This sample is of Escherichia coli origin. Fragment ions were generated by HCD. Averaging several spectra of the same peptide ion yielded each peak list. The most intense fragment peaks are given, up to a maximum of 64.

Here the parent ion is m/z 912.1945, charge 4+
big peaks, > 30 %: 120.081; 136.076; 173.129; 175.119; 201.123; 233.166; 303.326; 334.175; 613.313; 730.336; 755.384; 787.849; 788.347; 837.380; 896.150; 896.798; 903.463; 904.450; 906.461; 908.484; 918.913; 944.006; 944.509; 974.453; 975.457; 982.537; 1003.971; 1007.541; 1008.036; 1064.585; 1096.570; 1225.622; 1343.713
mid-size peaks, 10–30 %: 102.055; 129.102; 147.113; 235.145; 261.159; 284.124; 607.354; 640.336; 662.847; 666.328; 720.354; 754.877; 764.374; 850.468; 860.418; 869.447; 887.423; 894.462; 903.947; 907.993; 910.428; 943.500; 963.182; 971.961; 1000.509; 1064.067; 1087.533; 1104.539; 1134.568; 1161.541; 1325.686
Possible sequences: {"SLGIHVFDLNEVDSLGIYVDGADEINGHMQM[+15.9949]IK": "65%", "SLGIHVFDLNEVDSLGIYVDGADEINGHM[+15.9949]QMIK": "30%"}
Protein match: Ribose-5-phosphate isomerase A (rpiA, P0A7Z0)
Protein positions: 62-94
Assignments for the first candidate:
- imm E, 102.055
- imm F, 120.081
- y(1)-H2O, 129.102
- imm Y, 136.076
- y(1), 147.113
- a(2), 173.129
- b(2), 201.123
- int(GIY), 334.175
- b(6), 607.354
- b(11)++, 613.313
- b(12)++, 662.847
- y(5), 666.328
- b(13)++, 720.354
- y(13)++, 730.336
- b(14)-H2O++, 754.877
- b(14)-H2O++ isotope, 755.384
- y(14)++, 787.849
- y(14)++ isotope, 788.347
- y(15)++, 837.380
- y(7), 860.418
- b(8), 869.447
- y(16)++, 918.913
- y(18)-CH4SO++, 971.961
- y(8), 974.453
- y(17)++, 975.457
- b(9), 982.537
- y(18)++, 1003.971
- y(9), 1087.533
- b(10), 1096.570
- y(21)++, 1161.541
- b(11), 1225.622